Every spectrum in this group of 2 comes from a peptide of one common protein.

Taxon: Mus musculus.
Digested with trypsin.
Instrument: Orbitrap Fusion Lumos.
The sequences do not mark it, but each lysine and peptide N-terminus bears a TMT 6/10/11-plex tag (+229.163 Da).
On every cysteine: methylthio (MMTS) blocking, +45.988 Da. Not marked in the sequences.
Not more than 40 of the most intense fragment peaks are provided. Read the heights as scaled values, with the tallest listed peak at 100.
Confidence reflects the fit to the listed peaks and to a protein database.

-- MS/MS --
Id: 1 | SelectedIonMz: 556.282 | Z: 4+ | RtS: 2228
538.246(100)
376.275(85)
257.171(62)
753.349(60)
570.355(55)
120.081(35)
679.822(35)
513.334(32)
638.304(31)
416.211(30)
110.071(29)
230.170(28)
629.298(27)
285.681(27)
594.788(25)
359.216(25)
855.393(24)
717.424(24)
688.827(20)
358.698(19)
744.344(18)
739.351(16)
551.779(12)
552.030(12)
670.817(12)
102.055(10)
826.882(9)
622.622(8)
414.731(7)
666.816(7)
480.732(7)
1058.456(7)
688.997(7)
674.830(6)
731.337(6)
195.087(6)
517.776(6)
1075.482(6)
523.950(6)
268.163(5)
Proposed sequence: ASRGDDEDISTEFGHK, high, 99%
Annotation: 102.055: immonium E; 110.071: immonium H; 120.081: immonium F; 195.087: int(GH); 230.170: whole tag; 257.171: y(2)++; 285.681: y(3)++; 358.698: b(5)++; 359.216: y(4)++; 376.275: y(1)+; 414.731: y(5)-H2O++; 416.211: b(6)++; 480.732: b(7)++; 513.334: y(2)+; 517.776: y(7)++; 538.246: b(8)++; 551.779: prec-H2O++++; 552.030: prec-NH3++++; 570.355: y(3)+; 594.788: b(9)++; 629.298: b(10)-H2O++; 638.304: b(10)++; 679.822: b(11)-H2O++; 688.827: b(11)++; 717.424: y(4)+; 744.344: b(12)-H2O++; 753.349: b(12)++; 826.882: b(13)++; 855.393: b(14)++; 1058.456: b(8)-NH3+; 1075.482: b(8)+

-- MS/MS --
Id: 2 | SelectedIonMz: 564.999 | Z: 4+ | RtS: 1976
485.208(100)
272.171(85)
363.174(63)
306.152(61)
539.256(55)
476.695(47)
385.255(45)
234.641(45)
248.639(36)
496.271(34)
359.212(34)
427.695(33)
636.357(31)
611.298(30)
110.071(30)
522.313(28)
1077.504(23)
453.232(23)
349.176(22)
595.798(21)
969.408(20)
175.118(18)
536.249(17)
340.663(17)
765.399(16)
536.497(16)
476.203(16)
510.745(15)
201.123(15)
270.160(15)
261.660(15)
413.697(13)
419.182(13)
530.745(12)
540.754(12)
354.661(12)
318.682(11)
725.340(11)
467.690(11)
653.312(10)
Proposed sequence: EHDNEDLGDS[+79.9663]AENHLPR, high, 99%
Annotation: 110.071: immonium H; 175.118: y(1)+; 248.639: b(2)++; 261.660: y(4)++; 272.171: y(2)+; 306.152: b(3)++; 318.682: y(5)++; 354.661: b(4)-NH3++; 359.212: b(1)+; 363.174: b(4)++; 385.255: y(3)+; 419.182: b(5)-NH3++; 427.695: b(5)++; 453.232: y(8)-H3PO4++; 476.203: b(6)-H2O++; 476.695: b(6)-NH3++; 485.208: b(6)++; 496.271: b(2)+; 510.745: y(9)-H3PO4++; 522.313: y(4)+; 539.256: y(10)-H3PO4++; 595.798: y(11)-H3PO4++; 611.298: b(3)+; 636.357: y(5)+; 653.312: y(12)-H3PO4++; 725.340: b(4)+; 765.399: y(6)+; 969.408: b(6)+; 1077.504: y(10)-H3PO4+

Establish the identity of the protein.
Histidine-rich calcium-binding protein (Hrc, Q9WVE4).

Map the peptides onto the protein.
EHDNEDLGDSAENHLPR (120-136), ASRGDDEDISTEFGHK (465-480).

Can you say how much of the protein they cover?
4% of the sequence (33 out of 738 residues).